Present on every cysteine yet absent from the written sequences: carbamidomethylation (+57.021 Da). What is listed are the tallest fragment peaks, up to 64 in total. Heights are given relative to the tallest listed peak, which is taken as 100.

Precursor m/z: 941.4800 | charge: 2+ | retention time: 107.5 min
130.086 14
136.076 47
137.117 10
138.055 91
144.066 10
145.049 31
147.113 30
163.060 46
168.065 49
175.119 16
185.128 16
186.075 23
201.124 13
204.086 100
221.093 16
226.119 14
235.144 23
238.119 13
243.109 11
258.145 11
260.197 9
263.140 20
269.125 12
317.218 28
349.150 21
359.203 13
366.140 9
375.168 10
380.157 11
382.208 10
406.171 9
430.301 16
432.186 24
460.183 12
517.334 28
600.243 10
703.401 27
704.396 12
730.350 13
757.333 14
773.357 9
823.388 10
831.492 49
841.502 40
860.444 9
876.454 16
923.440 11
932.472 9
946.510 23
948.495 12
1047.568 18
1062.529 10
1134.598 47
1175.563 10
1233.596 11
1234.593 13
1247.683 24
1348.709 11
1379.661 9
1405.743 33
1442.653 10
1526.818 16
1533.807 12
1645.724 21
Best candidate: YGQGAGTLSTDKGESLGIK
Posterior probability: 0.99
Molecular formula: C80H132N22O30
Monoisotopic mass: 1880.9480 Da
Share of listed intensity explained: 38%
Backbone bonds with an ion: 15 of 18
Protein's organism: Homo sapiens
Order not shown by the fragments: Y1-G2, G6-T7, G13-E14
Fragment annotation:
y1	147.113
y2	260.197
y3	317.218
y4	430.301
y5	517.334
y7	703.401
y8	831.492
y9	946.510
y10	1047.568
y11	1134.598
y12	1247.683
y14	1405.743
y16	1533.807
b2	221.093
b3	349.150
b4	406.171
y1-NH3	130.086
b5-NH3	460.183
b8-H2O	730.350
precursor-H2O++	932.472
int(GQG)	243.109
int(SLG)	258.145
imm Y	136.076

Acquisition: The sample comes from Homo sapiens. The study compares proteomes of primary endometrial stromal cells to understand the molecular changes of endometriosis. Ectopic stromal cells from endometriotic lesions, eutopic stromal cells from women with endometriosis and eutopic stromal cells from control women were cultured and quantified against a spike-in SILAC standard. Each sample was fractionated and measured in several runs. Fragmentation method: HCD.